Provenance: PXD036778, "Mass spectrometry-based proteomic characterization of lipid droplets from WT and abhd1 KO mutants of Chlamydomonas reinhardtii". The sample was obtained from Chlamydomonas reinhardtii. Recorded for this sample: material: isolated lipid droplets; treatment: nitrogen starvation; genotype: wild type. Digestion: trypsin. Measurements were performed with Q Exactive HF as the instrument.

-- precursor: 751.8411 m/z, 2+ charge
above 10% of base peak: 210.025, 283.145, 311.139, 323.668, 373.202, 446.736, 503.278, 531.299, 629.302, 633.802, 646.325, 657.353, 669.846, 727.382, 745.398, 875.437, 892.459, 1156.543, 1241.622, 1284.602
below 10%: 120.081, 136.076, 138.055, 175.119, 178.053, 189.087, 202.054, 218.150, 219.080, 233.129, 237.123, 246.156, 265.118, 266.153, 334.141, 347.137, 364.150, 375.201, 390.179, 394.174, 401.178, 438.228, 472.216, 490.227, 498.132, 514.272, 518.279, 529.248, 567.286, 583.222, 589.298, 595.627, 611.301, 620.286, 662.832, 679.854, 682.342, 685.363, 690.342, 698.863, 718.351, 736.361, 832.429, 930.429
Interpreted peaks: {"175.119": "y1 +R", "246.156": "y2 +A", "375.201": "y3 +E", "531.299": "y4 +R", "646.325": "y5 +D", "745.398": "y6 +V", "373.202": "y6²⁺", "892.459": "y7 +F", "446.736": "y7²⁺", "503.278": "y8²⁺ +L", "1156.543": "y9 +C(+47.98)", "1284.602": "y10 +Q", "219.080": "b2 +AM(+15.99)", "347.137": "b3 +Q", "498.132": "b4 +C(+47.98)", "514.272": "y4-NH3", "629.302": "y5-NH3", "727.382": "y6-H2O", "875.437": "y7-NH3", "633.802": "y10-H2O²⁺", "401.178": "int(DRE)", "472.216": "int(DREA)", "120.081": "imm(F)"}
Possible identities:
1. AM(+15.99)QC(+47.98)LFVDREAR - probable, 90%
Monoisotopic mass: 1501.6653 Da
Error: +1.5 ppm
Taxon: Chlamydomonas reinhardtii
Stretches of unproven order: A1-M2